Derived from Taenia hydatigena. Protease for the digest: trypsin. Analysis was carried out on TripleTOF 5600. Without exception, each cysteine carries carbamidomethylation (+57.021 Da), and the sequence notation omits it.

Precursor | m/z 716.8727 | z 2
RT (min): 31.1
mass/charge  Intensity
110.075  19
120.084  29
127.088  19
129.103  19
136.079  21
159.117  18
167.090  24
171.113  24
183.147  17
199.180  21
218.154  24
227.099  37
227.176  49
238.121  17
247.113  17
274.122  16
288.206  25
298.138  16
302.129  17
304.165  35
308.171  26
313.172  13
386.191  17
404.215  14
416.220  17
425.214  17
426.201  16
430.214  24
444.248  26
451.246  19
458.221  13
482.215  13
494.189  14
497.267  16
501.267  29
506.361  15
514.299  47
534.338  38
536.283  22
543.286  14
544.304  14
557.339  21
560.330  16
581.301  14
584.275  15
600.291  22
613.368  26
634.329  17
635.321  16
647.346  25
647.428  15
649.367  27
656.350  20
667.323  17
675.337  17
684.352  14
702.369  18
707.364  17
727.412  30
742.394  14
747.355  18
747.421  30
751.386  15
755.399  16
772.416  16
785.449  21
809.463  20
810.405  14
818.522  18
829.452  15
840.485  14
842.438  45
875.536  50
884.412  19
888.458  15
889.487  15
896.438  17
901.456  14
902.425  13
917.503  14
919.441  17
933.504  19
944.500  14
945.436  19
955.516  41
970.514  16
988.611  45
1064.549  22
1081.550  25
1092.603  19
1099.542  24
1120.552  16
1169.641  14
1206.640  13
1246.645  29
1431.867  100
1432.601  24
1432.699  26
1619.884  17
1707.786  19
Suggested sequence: SVFGSLDNVPELR (confident, 99%)
Modified residues: none; Calculated mass: 1431.7358 Da; Mass error: -3.4 ppm; Intensity explained: 12%; Bond coverage: 7 of 12; From protein: cAMP-dependent protein kinase type II regulatory subunit (TASK_LOCUS943, A0A0R3VUE8); Position in protein: 354-366; Observed mass: 1431.731 Da; Order not shown by the fragments: S1-V2, F3-S5, P10-E11, L12-R13
Matched peaks:
y4+	514.299
y7+	842.438
y8+	955.516
y6+	727.412
y11+	1246.645
y5+	613.368
y2+	288.206
b9-NH3+	902.425